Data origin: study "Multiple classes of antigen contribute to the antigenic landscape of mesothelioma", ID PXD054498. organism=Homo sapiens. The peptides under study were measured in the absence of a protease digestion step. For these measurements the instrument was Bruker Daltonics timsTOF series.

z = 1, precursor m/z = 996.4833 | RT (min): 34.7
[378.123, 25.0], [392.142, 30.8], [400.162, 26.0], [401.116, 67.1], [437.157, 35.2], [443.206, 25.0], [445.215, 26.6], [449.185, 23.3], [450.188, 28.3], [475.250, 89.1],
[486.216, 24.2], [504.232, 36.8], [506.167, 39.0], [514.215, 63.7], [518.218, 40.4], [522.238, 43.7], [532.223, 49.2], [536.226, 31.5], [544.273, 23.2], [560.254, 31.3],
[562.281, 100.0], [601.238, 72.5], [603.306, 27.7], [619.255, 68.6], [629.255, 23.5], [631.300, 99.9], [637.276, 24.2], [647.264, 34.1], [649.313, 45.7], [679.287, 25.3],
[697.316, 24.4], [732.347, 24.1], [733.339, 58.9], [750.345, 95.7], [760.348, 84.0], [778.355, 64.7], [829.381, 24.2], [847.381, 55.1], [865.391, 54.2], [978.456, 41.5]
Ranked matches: {"FVIDSSESI": "60%", "FVLDSSESI": "40%"}
These differ only by I and L, which have the same mass.
Assigned peaks (first sequence):
b4: 475.250
y5-H2O: 504.232
y5: 522.238
b5-H2O: 544.273
b5: 562.281
y6-H2O: 619.255
b6-H2O: 631.300
b6: 649.313
y7: 750.345
b7-H2O: 760.348
b7: 778.355
b8-H2O: 847.381
b8: 865.391
p-H2O: 978.456